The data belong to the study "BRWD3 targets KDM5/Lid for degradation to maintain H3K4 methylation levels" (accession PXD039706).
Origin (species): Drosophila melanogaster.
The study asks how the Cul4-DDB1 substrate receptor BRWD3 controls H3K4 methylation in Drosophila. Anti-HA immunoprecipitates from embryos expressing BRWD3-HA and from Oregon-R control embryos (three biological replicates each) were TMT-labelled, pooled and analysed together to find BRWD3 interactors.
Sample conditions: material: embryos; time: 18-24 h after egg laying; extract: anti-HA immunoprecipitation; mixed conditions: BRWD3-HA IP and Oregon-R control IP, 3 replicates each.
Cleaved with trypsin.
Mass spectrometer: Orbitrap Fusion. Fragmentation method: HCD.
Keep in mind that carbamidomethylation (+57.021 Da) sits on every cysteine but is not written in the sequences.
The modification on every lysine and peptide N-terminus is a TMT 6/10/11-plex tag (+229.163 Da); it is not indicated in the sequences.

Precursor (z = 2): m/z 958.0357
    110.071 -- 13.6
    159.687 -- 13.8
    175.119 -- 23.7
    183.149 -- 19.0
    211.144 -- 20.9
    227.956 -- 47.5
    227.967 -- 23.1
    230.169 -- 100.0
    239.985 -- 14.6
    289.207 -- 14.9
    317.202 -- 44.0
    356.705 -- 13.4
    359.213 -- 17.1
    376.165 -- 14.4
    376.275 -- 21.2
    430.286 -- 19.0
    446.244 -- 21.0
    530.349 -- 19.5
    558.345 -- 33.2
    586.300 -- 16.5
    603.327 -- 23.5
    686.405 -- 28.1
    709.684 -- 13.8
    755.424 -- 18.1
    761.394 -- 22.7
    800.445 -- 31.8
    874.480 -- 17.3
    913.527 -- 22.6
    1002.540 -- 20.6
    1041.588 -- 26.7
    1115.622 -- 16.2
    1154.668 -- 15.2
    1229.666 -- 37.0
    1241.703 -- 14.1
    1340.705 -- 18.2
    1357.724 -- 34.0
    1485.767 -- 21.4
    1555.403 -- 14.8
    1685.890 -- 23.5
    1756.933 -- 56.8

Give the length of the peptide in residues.
15 residues in total.

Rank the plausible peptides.
SLQQNIQLSAPIMSR
Estimated confidence: confident, 99%

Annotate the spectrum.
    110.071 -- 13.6 ?
    159.687 -- 13.8 ?
    175.119 -- 23.7 y1
    183.149 -- 19.0 PI-28 internal
    211.144 -- 20.9 PI internal
    227.956 -- 47.5 ?
    227.967 -- 23.1 ?
    230.169 -- 100.0 cleaved tag
    239.985 -- 14.6 ?
    289.207 -- 14.9 a1
    317.202 -- 44.0 b1
    356.705 -- 13.4 ?
    359.213 -- 17.1 ?
    376.165 -- 14.4 y3-17
    376.275 -- 21.2 ?
    430.286 -- 19.0 b2
    446.244 -- 21.0 ?
    530.349 -- 19.5 a3
    558.345 -- 33.2 b3
    586.300 -- 16.5 y5-17
    603.327 -- 23.5 y5
    686.405 -- 28.1 b4
    709.684 -- 13.8 ?
    755.424 -- 18.1 ?
    761.394 -- 22.7 y7
    800.445 -- 31.8 b5
    874.480 -- 17.3 y8
    913.527 -- 22.6 b6
    1002.540 -- 20.6 y9
    1041.588 -- 26.7 b7
    1115.622 -- 16.2 y10
    1154.668 -- 15.2 b8
    1229.666 -- 37.0 y11
    1241.703 -- 14.1 b9
    1340.705 -- 18.2 y12-17
    1357.724 -- 34.0 y12
    1485.767 -- 21.4 ?
    1555.403 -- 14.8 ?
    1685.890 -- 23.5 ?
    1756.933 -- 56.8 ?

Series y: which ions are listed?
y1, y5, y7, y8, y9, y10, y11 and y12.

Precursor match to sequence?
The calculated m/z is 958.0353, so the error is +0.5 ppm.

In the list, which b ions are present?
b1, b2, b3, b4, b5, b6, b7, b8 and b9.